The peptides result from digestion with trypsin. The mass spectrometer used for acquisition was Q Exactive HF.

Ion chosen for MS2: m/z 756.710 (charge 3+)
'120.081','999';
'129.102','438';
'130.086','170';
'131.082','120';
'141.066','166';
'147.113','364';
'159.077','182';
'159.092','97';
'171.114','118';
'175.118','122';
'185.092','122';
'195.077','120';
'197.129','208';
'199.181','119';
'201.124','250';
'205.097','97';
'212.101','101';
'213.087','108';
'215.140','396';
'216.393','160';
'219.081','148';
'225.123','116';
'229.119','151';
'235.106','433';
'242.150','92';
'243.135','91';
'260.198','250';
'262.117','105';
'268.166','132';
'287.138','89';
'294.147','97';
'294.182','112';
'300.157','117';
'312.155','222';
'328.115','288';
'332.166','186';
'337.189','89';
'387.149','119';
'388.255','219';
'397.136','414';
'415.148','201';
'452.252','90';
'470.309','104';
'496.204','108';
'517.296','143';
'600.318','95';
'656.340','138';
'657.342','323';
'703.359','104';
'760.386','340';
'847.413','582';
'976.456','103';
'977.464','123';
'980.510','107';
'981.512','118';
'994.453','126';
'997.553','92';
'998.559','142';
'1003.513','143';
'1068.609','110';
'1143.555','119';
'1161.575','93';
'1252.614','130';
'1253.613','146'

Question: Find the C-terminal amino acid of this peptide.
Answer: Residue: lysine (K).

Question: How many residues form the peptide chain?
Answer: The peptide has 23 residues.

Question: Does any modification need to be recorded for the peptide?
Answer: Negative.

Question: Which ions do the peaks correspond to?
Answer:
mz,ion
120.081,imm(F)
847.413,y9
129.102,y1-H2O
215.140,a2
147.113,y1
760.386,y8
260.198,y2
312.155,b3-H2O
388.255,y4
130.086,y1-NH3
1003.513,y11
517.296,y5
994.453,b9
977.464,b9-H2O isotope
387.149,internal-EEGA
1143.555,y13-H2O
225.123,b2-H2O
703.359,y7
976.456,b9-H2O
1161.575,y13
242.150,internal-GAL
243.135,b2

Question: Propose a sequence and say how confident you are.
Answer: {"ELSAQGFNFIGTGVSGGEEGALK": 0.99}